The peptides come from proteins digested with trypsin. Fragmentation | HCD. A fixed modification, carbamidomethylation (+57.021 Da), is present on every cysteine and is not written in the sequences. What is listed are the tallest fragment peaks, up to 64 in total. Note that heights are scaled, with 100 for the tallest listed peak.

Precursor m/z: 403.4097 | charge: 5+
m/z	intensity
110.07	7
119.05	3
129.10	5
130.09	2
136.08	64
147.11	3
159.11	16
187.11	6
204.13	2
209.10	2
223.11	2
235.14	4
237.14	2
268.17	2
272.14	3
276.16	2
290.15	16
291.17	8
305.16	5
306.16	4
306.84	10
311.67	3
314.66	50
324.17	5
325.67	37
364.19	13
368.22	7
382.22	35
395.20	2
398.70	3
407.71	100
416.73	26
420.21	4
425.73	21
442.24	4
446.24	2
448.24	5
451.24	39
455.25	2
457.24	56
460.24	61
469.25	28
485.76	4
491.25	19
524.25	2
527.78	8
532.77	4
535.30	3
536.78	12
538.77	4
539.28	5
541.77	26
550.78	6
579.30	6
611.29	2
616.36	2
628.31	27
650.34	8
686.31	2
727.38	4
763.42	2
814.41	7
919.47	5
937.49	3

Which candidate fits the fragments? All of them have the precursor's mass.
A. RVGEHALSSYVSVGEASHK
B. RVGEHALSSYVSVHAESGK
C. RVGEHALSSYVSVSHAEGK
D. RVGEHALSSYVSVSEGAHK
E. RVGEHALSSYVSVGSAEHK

Candidate B, RVGEHALSSYVSVHAESGK.

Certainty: 99%
Peak labels: {"147.11": "y(1)", "204.13": "y(2)", "291.17": "y(3)", "420.21": "y(4)", "491.25": "y(5)", "628.31": "y(6)", "314.66": "y(6)++", "727.38": "y(7)", "364.19": "y(7)++", "814.41": "y(8)", "407.71": "y(8)++", "272.14": "y(8)+++", "457.24": "y(9)++", "305.16": "y(9)+++", "538.77": "y(10)++", "442.24": "b(4)", "579.30": "b(5)", "290.15": "b(5)++", "650.34": "b(6)", "325.67": "b(6)++", "763.42": "b(7)", "382.22": "b(7)++", "425.73": "b(8)++", "937.49": "b(9)", "469.25": "b(9)++", "550.78": "b(10)++", "129.10": "y(1)-H2O", "130.09": "y(1)-NH3", "187.11": "y(2)-NH3", "398.70": "y(8)-H2O++", "448.24": "y(9)-H2O++", "416.73": "b(8)-H2O++", "919.47": "b(9)-H2O", "460.24": "b(9)-H2O++", "541.77": "b(10)-H2O++", "209.10": "int. HA", "237.14": "int. VH", "306.16": "int. SVH-H2O", "324.17": "int. SVH", "395.20": "int. SVHA", "110.07": "imm. H", "136.08": "imm. Y", "539.28": "y(10)++ M+1"}